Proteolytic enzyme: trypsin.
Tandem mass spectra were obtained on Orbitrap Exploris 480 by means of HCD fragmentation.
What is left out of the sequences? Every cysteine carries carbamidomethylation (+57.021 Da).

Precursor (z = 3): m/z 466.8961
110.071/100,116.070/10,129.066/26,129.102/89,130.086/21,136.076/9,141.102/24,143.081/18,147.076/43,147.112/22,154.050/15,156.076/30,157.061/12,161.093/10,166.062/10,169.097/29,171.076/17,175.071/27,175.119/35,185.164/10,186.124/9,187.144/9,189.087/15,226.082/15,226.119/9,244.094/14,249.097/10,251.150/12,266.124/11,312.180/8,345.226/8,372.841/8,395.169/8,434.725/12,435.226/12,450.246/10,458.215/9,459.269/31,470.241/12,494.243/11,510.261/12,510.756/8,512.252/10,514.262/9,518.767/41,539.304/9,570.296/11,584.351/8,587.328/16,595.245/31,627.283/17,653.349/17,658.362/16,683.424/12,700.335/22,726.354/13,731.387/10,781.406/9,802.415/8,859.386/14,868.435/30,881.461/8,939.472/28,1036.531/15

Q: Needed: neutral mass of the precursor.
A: 1397.666 Da = 3 × (m/z − 1.00728).

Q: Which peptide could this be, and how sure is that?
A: SSSTPASQNNLRH, probability 99%

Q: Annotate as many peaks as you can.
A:
- 110.071: imm(H)
- 147.076: a2
- 518.767: y9^2
- 156.076: y1
- 868.435: y7
- 939.472: y8
- 175.071: b2
- 653.349: y5
- 1036.531: y9
- 244.094: b3-H2O
- 157.061: b2-H2O
- 470.241: y8^2
- 435.226: y7^2 M+1
- 434.725: y7^2
- 539.304: y4
- 781.406: y6
- 312.180: y2

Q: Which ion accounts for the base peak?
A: m/z 110.071: imm(H), the immonium ion of histidine.

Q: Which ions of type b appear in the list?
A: b2.

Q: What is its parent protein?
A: ADP-ribosylation factor-like protein 2-binding protein (Arl2bp, Q9D385), residues 151 to 163.